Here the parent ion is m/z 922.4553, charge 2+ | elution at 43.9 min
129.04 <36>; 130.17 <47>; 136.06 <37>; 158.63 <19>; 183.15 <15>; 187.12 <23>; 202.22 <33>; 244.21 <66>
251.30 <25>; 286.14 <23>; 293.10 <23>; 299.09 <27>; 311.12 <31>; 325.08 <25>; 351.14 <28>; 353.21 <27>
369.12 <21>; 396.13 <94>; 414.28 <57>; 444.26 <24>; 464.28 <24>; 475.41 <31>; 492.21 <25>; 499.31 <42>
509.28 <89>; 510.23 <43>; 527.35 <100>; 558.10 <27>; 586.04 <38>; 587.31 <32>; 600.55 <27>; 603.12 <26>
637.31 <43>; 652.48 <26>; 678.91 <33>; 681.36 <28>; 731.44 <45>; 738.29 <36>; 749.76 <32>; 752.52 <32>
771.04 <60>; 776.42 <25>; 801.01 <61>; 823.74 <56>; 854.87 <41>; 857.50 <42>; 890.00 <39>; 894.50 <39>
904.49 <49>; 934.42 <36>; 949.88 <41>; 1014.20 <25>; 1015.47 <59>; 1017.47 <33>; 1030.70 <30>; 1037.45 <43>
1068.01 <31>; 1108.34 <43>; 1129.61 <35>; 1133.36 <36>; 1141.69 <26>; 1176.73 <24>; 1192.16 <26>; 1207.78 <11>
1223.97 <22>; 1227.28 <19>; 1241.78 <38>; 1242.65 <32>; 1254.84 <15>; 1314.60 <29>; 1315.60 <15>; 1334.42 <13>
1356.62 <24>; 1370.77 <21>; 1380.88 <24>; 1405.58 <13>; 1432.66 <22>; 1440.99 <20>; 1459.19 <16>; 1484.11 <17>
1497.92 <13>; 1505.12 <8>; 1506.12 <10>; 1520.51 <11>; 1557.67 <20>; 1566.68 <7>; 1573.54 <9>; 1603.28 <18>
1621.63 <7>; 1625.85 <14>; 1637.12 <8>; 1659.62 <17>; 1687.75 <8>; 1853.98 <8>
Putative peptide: TGSDNQIINATEEQVPK
Conf.: probable
Modified residues: none; Mass error: +0.1 ppm; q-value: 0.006; Residues the ladder does not order: T1-N5, N9-E12, E13-V15, P16-K17
Peak identities: [(244.21, "y2"), (1015.47, "y9"), (1241.78, "y11"), (129.04, "y1-H2O"), (1242.65, "y11 13C"), (475.41, "b5"), (600.55, "y5"), (603.12, "b6"), (1356.62, "b13-NH3")]

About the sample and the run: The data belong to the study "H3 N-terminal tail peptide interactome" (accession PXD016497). Sample source (organism): Xenopus laevis. The sample: material: egg extract; extract: biotinylated H3.3 N-terminal tail peptide pull-down, streptavidin beads. Enzyme used for proteolysis: trypsin. Instrument = Orbitrap Fusion; fragmentation = HCD. Fragments were measured at unit resolution, so match them within 0.5 m/z.